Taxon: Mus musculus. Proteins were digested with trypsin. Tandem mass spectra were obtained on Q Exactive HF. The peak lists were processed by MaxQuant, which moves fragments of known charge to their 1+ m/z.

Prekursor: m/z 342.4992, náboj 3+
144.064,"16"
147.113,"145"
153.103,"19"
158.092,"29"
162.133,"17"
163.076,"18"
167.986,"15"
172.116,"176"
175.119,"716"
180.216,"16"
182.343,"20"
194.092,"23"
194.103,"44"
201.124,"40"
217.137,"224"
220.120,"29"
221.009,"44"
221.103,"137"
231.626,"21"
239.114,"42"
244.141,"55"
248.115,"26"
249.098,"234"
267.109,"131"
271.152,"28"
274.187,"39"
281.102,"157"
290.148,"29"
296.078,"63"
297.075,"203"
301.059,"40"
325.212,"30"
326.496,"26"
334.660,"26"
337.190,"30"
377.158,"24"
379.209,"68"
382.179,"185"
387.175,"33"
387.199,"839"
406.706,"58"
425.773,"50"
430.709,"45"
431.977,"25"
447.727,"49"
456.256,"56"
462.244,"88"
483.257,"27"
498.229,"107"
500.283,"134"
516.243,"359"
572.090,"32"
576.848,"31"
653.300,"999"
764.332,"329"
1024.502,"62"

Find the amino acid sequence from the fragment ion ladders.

The 3+ precursor ion, m/z 342.4992, has neutral mass 1024.476 Da.

Beginning at water plus a proton (19.018), read the y ions from the C-terminus:
y1 175.119: +156.101 = R
y2 290.148: +115.029 = D
y3 387.199: +97.051 = P
y4 516.243: +129.044 = E
y5 653.300: +137.057 = H
Subtract the last y ion from the whole peptide (MH+): 372.18 = an unresolved gap

What the steps support is [gap 372.18]HEPDR; they leave the rest open.

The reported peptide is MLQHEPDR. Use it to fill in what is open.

- MLQ: calculated 372.183, observed 372.18
Peptide mass: 1024.476 Da (calculated).

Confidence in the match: 0.99
Fragment assignments: y(1) (175.119); y(2) (290.148); y(3) (387.199); y(3)^2+ (194.103); y(4) (516.243); y(5) (653.300); y(7)^2+ (447.727); y(1)-NH3 (158.092); y(4)-H2O (498.229); y(6)-NH3 (764.332); y(6)-H2O^2+ (382.179); a(2) (217.137); internal HE-CO (239.114); internal HE-H2O (249.098); internal HE (267.109); internal LQH (379.209)